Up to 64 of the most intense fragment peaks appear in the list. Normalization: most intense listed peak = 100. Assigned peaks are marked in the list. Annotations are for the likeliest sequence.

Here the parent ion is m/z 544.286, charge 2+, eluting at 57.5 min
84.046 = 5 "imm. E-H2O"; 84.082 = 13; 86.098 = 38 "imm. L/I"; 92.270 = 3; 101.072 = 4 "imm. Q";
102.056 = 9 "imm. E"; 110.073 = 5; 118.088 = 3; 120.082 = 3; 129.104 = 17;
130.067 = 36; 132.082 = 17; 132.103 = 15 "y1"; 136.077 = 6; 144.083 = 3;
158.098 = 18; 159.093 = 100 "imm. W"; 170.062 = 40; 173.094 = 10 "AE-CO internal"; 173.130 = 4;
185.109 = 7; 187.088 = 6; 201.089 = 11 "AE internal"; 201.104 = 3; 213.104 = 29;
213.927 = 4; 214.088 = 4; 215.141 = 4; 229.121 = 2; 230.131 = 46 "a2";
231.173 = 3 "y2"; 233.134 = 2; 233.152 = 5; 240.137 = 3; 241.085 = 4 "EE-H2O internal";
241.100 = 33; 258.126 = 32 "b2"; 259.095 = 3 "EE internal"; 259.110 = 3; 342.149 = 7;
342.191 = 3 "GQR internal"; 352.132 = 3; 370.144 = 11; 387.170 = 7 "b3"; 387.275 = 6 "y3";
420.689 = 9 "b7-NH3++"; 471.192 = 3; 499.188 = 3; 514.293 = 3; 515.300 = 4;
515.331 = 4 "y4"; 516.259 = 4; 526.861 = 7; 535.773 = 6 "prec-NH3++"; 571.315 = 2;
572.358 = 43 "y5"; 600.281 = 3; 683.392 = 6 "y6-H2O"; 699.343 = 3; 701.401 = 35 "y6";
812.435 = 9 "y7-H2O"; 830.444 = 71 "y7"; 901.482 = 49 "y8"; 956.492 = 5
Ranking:
  WAEEGQRVL	0.99
Modified residues: none | Share of listed intensity explained: 61% | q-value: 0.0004 | Source protein: Puratrophin-1 (PLEKHG4, Q58EX7) | Observed mass: 1086.557 Da | Stretches of unproven order: none

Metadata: Source species: Homo sapiens. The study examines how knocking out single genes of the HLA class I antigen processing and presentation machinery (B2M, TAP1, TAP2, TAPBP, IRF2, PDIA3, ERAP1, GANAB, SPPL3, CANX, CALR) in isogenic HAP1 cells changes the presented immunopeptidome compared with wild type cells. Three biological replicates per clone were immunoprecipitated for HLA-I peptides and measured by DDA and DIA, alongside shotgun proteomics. Sample conditions: strain: HAP1; material: cultured cells; extract: HLA class I immunopeptides (W6/32 immunoprecipitation). These are peptides measured without any protease digest. Which instrument and fragmentation? Q Exactive HF and HCD.